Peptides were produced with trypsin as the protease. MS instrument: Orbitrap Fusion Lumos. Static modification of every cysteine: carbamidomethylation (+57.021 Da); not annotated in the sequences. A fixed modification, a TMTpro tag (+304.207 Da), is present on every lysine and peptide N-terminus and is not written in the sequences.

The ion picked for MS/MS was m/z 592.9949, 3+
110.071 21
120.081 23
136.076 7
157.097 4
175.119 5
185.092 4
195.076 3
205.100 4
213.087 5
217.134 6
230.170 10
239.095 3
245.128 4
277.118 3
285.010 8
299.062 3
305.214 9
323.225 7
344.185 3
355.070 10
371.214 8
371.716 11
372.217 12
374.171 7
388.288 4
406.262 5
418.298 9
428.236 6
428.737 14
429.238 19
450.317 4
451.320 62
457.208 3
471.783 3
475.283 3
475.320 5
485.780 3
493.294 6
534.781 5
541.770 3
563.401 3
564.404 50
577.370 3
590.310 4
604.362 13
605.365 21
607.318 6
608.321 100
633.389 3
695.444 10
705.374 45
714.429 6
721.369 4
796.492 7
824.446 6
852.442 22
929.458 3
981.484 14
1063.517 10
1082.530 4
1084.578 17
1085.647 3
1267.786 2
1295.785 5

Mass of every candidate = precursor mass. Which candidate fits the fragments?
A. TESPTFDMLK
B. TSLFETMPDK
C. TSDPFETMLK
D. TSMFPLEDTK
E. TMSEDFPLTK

C. Count the b and y ions that match: 5 for A, 3 for B, 11 for C, 3 for D and 2 for E.

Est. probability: 99%
Marked peaks:
* 451.320 = y1 +K
* 564.404 = y2 +L
* 695.444 = y3 +M
* 796.492 = y4 +T
* 406.262 = b1 +T
* 493.294 = b2 +S
* 608.321 = b3 +D
* 705.374 = b4 +P
* 852.442 = b5 +F
* 981.484 = b6 +E
* 1082.530 = b7 +T
* 475.283 = b2-H2O
* 590.310 = b3-H2O
* 824.446 = a5
* 185.092 = internal-DP-CO
* 213.087 = internal-DP
* 217.134 = internal-PF-CO
* 245.128 = internal-PF
* 277.118 = internal-FE
* 374.171 = internal-PFE
* 120.081 = Imm-F
* 305.214 = cleaved tag